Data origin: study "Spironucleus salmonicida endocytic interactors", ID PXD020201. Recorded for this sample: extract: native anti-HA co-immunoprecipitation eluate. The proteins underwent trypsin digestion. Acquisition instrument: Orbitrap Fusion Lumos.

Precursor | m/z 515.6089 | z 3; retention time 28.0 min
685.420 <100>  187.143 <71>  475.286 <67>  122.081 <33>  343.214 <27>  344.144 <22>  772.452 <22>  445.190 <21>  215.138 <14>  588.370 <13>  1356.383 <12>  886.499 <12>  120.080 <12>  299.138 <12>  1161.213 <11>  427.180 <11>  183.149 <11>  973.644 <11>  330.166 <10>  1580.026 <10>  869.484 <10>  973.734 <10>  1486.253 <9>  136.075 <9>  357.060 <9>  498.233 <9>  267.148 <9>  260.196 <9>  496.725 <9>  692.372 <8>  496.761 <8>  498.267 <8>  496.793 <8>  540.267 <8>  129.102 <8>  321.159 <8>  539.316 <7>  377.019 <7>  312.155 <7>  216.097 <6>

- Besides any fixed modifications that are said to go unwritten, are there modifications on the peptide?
  Negative.

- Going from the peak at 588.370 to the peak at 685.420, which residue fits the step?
  Delta = 97.050; match: proline (P) (residue mass 97.053).

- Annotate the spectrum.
  y2 +LK at 260.196; y4 +SQ at 475.286; y5 +I at 588.370; y6 +P at 685.420; y6^2 at 343.214; y7 +S at 772.452; y8 +N at 886.499; b2 +TL at 215.138; b3 +D at 330.166; b4 +D at 445.190; y1-H2O at 129.102; b3-H2O at 312.155; b4-H2O at 427.180; b5-H2O at 540.267; a2 at 187.143; int. TN at 216.097; int. LDD at 344.144; int. PISQL at 539.316

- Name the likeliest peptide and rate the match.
  TLDDLTNSPISQLK (almost certain, 99%)

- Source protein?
  Clathrin heavy chain (SS50377_14164, V6LQ88), residues 1705 to 1718.

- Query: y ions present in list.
  y2, y4, y5, y6, y7 and y8.

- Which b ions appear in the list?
  b2, b3 and b4.

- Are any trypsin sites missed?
  No missed sites.